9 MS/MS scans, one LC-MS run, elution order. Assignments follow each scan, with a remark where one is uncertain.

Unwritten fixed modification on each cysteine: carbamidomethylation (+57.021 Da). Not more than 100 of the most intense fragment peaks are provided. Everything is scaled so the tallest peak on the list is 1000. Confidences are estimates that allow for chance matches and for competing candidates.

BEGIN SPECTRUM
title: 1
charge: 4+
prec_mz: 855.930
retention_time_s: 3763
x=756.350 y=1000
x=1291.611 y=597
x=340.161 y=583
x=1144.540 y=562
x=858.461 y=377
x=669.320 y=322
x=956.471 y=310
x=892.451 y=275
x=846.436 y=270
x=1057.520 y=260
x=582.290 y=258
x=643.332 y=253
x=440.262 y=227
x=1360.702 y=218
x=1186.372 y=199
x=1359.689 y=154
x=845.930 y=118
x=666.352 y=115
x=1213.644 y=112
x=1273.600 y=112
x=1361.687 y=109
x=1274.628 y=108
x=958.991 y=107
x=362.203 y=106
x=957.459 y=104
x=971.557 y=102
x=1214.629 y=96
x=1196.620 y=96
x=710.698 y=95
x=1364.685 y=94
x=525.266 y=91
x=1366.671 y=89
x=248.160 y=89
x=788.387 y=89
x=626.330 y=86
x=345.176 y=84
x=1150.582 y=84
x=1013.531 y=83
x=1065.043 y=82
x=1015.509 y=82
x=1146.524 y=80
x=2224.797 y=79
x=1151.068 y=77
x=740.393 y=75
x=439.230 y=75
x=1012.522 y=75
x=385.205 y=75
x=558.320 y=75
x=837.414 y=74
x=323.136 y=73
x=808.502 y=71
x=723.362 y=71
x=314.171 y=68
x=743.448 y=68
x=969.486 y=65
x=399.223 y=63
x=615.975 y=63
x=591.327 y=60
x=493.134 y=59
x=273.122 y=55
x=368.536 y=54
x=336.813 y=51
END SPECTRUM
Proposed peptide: LPHSAHPSGKPPSAPASAPQNVFSTTVSSGYNTK at M+1, probability 90%
Calculated mass: 3418.6906 Da
Peak assignments:
  248.160 y2
  340.161 int. PQN
  345.176 y3-NH3
  362.203 y3
  439.230 int. PQNV
  525.266 y4
  582.290 y5
  643.332 b6
  669.320 y6
  740.393 b7
  756.350 y7
  788.387 b24 3+
  837.414 y8-H2O
  845.930 b18 2+
  846.436 b18 2+ isotope
  956.471 y9
  1012.522 b10
  1013.531 b10 isotope
  1015.509 b21 2+
  1057.520 y10
  1065.043 b22 2+
  1144.540 y11
  1273.600 y12-H2O
  1274.628 b26-NH3 2+
  1291.611 y12
  1364.685 b14

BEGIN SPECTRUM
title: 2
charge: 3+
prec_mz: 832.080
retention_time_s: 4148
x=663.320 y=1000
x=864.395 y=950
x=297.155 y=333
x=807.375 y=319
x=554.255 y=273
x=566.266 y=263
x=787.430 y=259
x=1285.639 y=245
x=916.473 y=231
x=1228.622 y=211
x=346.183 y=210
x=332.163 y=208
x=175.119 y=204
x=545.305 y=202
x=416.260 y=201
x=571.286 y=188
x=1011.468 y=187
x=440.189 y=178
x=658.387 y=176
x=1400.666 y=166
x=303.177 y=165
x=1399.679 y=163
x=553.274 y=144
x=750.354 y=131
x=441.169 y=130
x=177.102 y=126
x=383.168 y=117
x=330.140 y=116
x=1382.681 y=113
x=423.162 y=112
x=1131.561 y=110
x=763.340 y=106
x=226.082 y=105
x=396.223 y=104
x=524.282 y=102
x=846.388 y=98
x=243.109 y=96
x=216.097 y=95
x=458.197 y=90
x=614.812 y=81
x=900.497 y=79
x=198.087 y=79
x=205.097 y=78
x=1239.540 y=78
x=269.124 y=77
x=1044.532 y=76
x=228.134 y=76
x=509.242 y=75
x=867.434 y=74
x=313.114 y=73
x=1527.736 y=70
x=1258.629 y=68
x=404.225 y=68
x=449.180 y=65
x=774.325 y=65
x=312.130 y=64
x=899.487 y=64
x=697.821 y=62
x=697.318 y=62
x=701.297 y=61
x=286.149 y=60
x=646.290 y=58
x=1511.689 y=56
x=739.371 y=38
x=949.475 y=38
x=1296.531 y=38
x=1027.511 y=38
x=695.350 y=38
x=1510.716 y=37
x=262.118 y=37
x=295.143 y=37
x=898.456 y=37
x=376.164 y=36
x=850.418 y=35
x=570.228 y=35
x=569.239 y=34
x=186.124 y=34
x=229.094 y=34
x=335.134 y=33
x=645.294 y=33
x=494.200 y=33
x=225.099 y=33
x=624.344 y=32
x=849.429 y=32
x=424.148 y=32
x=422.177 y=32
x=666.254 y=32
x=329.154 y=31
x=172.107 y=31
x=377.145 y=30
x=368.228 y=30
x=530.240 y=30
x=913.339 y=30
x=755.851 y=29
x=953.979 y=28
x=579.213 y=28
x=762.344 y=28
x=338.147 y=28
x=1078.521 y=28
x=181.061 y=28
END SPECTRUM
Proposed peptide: QNSQLPAQVQN(+0.98)GPSQEELEIQR, probability 60%; else QNSQLPAQVQNGPSQEELEIQR at M+1, probability 30%; else QNSQLPAQVQ(+0.98)NGPSQEELEIQR, probability 10%
Peak assignments under the best match:
  175.119 y1
  225.099 b2-H2O
  226.082 b2-NH3
  243.109 b2
  286.149 y2-NH3
  297.155 int. PAQ
  303.177 y2
  312.130 b3-H2O
  313.114 b3-NH3
  330.140 b3
  396.223 int. PAQV
  416.260 y3
  440.189 b4-H2O
  441.169 b4-NH3
  458.197 b4
  524.282 int. PAQVQ
  545.305 y4
  553.274 b5-H2O
  554.255 b5-NH3
  571.286 b5
  614.812 y10 2+
  658.387 y5
  739.371 b7
  755.851 y13-H2O 2+
  787.430 y6
  849.429 b8-H2O
  867.434 b8
  898.456 y7-H2O
  916.473 y7
  949.475 b9-NH3
  1027.511 y8-NH3
  1044.532 y8
  1131.561 y9
  1228.622 y10
  1285.639 y11
  1400.666 y12
  1510.716 y13-H2O
  1511.689 y13-NH3

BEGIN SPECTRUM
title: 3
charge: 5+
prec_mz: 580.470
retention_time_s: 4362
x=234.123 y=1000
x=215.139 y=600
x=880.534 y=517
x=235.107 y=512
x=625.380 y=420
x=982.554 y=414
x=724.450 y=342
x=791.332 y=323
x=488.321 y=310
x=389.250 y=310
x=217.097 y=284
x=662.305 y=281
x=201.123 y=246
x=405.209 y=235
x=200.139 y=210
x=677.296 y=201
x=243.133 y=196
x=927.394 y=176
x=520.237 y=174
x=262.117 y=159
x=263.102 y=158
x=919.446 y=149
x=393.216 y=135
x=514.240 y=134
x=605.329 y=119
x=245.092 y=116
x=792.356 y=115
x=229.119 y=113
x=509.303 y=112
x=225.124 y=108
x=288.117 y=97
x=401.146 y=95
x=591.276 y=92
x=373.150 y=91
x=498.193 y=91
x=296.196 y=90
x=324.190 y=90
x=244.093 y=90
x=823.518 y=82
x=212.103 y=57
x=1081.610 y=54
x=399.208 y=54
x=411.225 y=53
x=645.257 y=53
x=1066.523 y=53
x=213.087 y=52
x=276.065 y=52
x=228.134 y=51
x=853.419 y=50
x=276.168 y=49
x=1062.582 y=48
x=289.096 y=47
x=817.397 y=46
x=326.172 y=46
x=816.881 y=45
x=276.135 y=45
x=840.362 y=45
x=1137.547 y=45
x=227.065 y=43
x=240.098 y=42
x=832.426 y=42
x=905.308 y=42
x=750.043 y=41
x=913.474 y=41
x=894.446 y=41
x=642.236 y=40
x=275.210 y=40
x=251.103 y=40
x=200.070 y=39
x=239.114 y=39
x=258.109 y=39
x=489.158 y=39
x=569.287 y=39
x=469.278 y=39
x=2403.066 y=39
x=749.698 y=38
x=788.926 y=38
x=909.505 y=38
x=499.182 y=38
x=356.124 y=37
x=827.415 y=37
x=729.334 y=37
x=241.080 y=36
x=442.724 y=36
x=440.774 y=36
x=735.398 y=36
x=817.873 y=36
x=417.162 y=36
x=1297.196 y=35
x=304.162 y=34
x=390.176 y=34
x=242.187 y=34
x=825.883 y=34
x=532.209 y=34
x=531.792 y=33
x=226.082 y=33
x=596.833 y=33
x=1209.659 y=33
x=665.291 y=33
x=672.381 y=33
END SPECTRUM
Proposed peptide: NFQDFDCQ(+0.98)EHDIETTHGVVHVTIR, probability 65%; else NFQDFDCQEHDIETTHGVVHVTIR at M+1, probability 20%; else NFQ(+0.98)DFDCQEHDIETTHGVVHVTIR, probability 5%
Peak assignments under the best match:
  234.123 a2
  245.092 b2-NH3
  262.117 b2
  373.150 b3-NH3
  389.250 y3
  390.176 b3
  440.774 y8 2+
  488.321 y4
  509.303 y9 2+
  625.380 y5
  724.450 y6
  749.698 y19 3+
  788.926 y14 2+
  823.518 y7
  880.534 y8
  913.474 y16-NH3 2+
  1066.523 y18 2+

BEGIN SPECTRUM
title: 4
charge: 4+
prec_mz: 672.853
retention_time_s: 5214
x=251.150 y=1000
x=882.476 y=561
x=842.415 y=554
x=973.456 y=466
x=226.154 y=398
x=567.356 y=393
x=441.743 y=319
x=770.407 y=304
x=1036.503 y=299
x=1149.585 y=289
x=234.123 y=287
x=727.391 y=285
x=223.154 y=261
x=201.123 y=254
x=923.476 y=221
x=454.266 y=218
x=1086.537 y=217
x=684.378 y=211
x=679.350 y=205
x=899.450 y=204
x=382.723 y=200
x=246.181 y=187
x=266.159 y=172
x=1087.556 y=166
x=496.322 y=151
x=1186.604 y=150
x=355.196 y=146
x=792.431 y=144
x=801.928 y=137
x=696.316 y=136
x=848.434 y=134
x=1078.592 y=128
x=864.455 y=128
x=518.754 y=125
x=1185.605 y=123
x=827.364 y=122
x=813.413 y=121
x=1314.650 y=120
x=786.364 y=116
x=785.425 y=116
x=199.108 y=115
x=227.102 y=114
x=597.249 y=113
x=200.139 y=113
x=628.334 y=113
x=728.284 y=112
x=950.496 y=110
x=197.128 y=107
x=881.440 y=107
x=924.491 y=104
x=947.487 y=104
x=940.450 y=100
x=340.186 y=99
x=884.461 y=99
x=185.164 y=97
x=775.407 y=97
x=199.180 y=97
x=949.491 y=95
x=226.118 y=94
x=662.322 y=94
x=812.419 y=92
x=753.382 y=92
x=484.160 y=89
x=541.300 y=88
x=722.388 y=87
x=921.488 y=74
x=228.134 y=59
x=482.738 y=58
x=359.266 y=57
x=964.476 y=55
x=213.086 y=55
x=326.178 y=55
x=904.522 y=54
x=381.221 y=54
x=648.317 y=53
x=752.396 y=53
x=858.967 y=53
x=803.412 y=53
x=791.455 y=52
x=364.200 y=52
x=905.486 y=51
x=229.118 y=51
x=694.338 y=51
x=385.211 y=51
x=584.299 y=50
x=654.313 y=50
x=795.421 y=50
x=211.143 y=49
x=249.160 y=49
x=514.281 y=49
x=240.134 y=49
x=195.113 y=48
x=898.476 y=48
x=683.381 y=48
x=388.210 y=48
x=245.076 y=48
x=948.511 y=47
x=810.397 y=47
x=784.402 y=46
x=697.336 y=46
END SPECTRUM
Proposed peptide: LHKGENIEDIPKEVLMDCAHLVK, probability 99%
Calculated mass: 2687.3775 Da
Peak assignments:
  200.139 int. NI-CO
  201.123 int. DI-CO
  211.143 int. IP
  223.154 a2
  226.154 int. PK
  228.134 int. NI
  229.118 int. DI
  245.076 int. ED
  246.181 y2
  251.150 b2
  266.159 int. HK
  340.186 b6 2+
  355.196 int. PKE
  359.266 y3
  364.200 y6 2+
  388.210 b7-NH3 2+
  454.266 int. DIPK
  484.160 int. DCAH
  496.322 y4
  518.754 b9 2+
  567.356 y5
  584.299 y10-H2O 2+
  662.322 b6-NH3
  679.350 b6
  727.391 y6
  752.396 b13 2+
  770.407 y13 2+
  775.407 b7-NH3
  792.431 b7
  801.928 b14 2+
  813.413 y21 3+
  842.415 y7
  884.461 y15 2+
  921.488 b8
  940.450 y16-NH3 2+
  973.456 y8
  1036.503 b9
  1086.537 y9
  1149.585 b10
  1185.605 y10
  1186.604 y10 isotope
  1314.650 y11

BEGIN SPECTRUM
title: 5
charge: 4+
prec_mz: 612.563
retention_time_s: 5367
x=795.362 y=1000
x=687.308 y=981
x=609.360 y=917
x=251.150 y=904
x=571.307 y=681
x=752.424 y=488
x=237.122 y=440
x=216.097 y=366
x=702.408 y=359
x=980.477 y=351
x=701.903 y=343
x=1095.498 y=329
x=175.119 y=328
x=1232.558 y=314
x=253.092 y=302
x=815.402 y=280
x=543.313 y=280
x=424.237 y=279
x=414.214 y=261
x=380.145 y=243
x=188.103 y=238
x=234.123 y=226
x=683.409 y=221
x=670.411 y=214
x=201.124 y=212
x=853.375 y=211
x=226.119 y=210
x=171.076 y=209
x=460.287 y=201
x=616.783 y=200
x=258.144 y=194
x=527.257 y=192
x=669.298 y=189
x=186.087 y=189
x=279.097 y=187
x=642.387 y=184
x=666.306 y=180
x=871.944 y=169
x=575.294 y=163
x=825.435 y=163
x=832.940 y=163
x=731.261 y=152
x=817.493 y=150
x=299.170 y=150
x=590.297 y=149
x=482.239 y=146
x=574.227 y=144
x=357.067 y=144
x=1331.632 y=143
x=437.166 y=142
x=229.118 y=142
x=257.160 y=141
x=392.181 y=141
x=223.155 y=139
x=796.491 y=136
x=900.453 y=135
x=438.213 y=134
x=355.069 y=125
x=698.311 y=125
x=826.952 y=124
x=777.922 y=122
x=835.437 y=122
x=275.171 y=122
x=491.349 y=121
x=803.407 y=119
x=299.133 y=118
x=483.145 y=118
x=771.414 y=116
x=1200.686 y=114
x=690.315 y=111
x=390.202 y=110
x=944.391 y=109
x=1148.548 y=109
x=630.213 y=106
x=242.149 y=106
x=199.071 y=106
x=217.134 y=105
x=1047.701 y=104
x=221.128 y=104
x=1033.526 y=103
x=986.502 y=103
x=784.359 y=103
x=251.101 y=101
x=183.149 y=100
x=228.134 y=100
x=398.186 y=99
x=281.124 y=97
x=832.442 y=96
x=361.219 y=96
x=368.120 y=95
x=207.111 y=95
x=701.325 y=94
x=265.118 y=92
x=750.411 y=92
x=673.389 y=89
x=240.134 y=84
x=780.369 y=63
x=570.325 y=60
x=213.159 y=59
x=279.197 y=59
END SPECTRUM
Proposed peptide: LHYGTDPCTGQPFRFPLVSVR, probability 99%
Calculated mass: 2446.2216 Da
Peak assignments:
  175.119 y1
  223.155 a2
  251.150 b2
  257.160 y2-NH3
  361.219 y3
  414.214 b3
  437.166 int. YGTD
  460.287 y4
  609.360 y10 2+
  669.298 b6-H2O
  673.389 y11 2+
  687.308 b6
  701.903 y12 2+
  702.408 y12 2+ isotope
  752.424 y13 2+
  784.359 b7
  817.493 y7
  832.442 y14 2+
  832.940 y14 2+ isotope
  944.391 b8
  1200.686 y10-NH3

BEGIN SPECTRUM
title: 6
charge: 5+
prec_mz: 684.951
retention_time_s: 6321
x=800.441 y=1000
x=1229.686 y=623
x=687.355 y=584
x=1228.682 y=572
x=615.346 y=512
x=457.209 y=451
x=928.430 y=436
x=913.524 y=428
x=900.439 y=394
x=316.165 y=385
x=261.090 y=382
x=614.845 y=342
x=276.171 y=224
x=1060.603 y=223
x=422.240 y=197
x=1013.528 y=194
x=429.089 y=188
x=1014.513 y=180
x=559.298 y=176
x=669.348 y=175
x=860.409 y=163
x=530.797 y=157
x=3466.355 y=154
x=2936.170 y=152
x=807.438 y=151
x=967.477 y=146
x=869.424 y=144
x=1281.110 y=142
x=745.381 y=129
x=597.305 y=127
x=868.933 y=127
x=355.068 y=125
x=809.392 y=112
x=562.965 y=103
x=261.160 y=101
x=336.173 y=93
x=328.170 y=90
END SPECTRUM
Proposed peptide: FKQQHEDNKYFLGTPVMEPAFIIQHFAGK, probability 90%
Calculated mass: 3419.7125 Da
Peak assignments:
  261.090 int. ME
  261.160 int. FL
  276.171 b2
  316.165 int. PAF
  328.170 int. PVM
  422.240 y4
  457.209 b7 2+
  530.797 y9 2+
  559.298 y5
  614.845 y11 2+
  615.346 y11 2+ isotope
  669.348 b5
  687.355 y6
  800.441 y7
  809.392 b13-H2O 2+
  860.409 b14-NH3 2+
  913.524 y8
  1060.603 y9
  1228.682 y11
  1229.686 y11 isotope

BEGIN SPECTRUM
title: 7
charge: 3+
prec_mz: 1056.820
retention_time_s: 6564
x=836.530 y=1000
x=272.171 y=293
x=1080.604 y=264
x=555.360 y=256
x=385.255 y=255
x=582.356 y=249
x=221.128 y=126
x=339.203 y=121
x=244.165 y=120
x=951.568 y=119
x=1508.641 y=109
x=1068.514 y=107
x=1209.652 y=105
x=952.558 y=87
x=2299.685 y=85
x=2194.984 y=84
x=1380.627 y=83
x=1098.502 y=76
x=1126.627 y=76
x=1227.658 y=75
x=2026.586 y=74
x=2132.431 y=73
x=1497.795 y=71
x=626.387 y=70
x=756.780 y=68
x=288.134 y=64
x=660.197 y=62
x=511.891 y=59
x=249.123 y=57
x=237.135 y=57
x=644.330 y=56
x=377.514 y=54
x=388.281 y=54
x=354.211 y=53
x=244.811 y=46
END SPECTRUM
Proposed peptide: TFTMEGERSPN(+0.98)EEYTWEEDPLAGIIPR, probability 60%; else TFTMEGERSPNEEYTWEEDPLAGIIPR at M+1, probability 25%
Either deamidation, or the instrument picked a heavier isotope.
Peak assignments under the best match:
  221.128 a2
  249.123 b2
  272.171 y2
  288.134 int. TW
  339.203 int. PLAG
  385.255 y3
  555.360 y5
  836.530 y8
  951.568 y9
  1080.604 y10
  1209.652 y11

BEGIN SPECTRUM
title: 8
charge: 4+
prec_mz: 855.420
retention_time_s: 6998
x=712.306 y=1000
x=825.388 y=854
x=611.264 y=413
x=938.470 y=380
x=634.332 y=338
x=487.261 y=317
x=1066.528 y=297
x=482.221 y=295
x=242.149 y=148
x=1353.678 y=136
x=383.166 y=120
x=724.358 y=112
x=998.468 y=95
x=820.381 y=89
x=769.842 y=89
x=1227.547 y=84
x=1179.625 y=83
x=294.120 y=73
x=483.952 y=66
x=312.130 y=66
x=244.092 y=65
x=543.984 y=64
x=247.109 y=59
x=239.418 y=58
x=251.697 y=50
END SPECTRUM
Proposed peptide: SSHAVELACRDPSQVENLASSLQLITECFR at M+1, probability 90%
Calculated mass: 3416.6453 Da
Peak assignments:
  242.149 int. LQ
  244.092 int. EN
  294.120 b3-H2O
  312.130 b3
  383.166 b4
  482.221 y3
  611.264 y4
  712.306 y5
  724.358 b7
  769.842 b14 2+
  825.388 y6
  938.470 y7
  1066.528 y8
  1179.625 y9
  1353.678 y11

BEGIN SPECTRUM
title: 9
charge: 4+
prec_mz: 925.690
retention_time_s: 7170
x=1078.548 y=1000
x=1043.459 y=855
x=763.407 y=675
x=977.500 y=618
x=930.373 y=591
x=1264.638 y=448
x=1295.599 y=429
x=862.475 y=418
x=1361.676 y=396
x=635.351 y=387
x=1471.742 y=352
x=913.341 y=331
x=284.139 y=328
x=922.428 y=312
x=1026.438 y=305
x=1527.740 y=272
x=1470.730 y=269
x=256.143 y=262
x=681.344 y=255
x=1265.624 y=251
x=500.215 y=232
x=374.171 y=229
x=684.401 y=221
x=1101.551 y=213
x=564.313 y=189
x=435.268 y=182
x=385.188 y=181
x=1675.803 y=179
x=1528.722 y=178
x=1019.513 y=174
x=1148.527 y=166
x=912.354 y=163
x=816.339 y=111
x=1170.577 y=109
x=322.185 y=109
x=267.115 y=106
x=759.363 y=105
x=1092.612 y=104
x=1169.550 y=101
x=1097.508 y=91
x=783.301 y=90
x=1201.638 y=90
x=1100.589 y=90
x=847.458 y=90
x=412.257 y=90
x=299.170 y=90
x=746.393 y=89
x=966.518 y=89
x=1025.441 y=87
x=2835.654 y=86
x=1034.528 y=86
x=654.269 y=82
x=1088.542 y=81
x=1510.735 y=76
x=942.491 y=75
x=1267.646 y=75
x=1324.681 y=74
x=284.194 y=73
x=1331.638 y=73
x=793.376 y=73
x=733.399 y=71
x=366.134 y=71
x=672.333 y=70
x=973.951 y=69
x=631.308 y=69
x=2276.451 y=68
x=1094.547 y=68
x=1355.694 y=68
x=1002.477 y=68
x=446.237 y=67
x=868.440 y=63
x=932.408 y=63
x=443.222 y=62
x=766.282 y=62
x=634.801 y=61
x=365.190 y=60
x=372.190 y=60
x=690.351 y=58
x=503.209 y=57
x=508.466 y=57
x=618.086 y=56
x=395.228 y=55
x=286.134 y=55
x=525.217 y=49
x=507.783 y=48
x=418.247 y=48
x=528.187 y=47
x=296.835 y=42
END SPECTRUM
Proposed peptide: QVHCEEFIPEFEKQYPEFPWTDVQAEIFR at M+1, probability 90%
Calculated mass: 3697.7188 Da
Peak assignments:
  256.143 int. PW-CO
  284.139 int. PW
  299.170 int. VQA
  322.185 y2
  365.190 b3
  374.171 int. PEF
  385.188 int. PWT
  418.247 y3-NH3
  435.268 y3
  500.215 int. PWTD
  503.209 int. PEFE
  525.217 b4
  564.313 y4
  631.308 int. PEFEK
  635.351 y5
  654.269 b5
  672.333 y11-H2O 2+
  681.344 y11 2+
  746.393 y6-NH3
  759.363 int. PEFEKQ
  763.407 y6
  766.282 b6-NH3
  783.301 b6
  862.475 y7
  912.354 b7-H2O
  913.341 b7-NH3
  930.373 b7
  973.951 b15-H2O 2+
  977.500 y8
  1025.441 b8-H2O
  1026.438 b8-NH3
  1043.459 b8
  1078.548 y9
  1264.638 y10
  1361.676 y11

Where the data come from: Origin (species): Homo sapiens. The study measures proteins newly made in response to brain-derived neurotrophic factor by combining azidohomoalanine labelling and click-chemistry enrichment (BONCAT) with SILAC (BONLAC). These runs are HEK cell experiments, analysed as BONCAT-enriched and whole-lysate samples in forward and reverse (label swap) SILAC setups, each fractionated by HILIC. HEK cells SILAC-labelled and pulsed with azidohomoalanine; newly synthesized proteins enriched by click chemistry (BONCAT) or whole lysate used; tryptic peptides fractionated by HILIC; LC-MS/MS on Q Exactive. Proteolysis was carried out with trypsin. MS2 fragmentation method: HCD.